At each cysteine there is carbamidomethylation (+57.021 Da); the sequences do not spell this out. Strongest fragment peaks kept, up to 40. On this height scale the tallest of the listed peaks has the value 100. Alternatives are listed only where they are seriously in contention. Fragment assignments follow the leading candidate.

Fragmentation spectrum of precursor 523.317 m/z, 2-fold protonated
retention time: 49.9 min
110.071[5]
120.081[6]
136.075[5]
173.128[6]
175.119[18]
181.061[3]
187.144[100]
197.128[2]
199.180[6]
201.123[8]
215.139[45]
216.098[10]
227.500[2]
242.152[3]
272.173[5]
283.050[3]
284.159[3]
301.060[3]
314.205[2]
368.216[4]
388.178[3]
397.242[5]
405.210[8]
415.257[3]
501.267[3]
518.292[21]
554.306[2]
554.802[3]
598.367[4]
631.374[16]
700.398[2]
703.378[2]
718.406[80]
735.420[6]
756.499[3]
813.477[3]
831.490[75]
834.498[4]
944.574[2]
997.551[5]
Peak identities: 173.128 IS-CO internal, 175.119 y1, 187.144 a2, 197.128 b2-H2O, 201.123 IS internal, 215.139 b2, 314.205 LIS internal, 388.178 y3-NH3, 397.242 b4-H2O, 405.210 y3, 415.257 b4, 501.267 y4-NH3, 518.292 y4, 631.374 y5, 700.398 y6-H2O, 718.406 y6, 813.477 y7-H2O, 831.490 y7, 944.574 y8
Candidates:
  TLISILTER (99%)
PTMs: none
Monoisotopic mass: 1044.6179 Da
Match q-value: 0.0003
Observed mass: 1044.619 Da
Residues whose order the peaks leave open: T7-E8
Looks chimeric with: SQLLQYVHNLVPR, charge 3, m/z 522.96; its peaks: 216.098 b2, 272.173 y2, 598.367 y5, 735.420 y6, 834.498 y7, 997.551 y8

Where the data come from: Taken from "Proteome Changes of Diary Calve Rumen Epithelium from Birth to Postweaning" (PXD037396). The sample comes from Bos taurus. Experimental condition: strain: Holstein; material: rumen epithelium. Enzyme: trypsin. Recorded with HCD fragmentation (instrument: Q Exactive HF).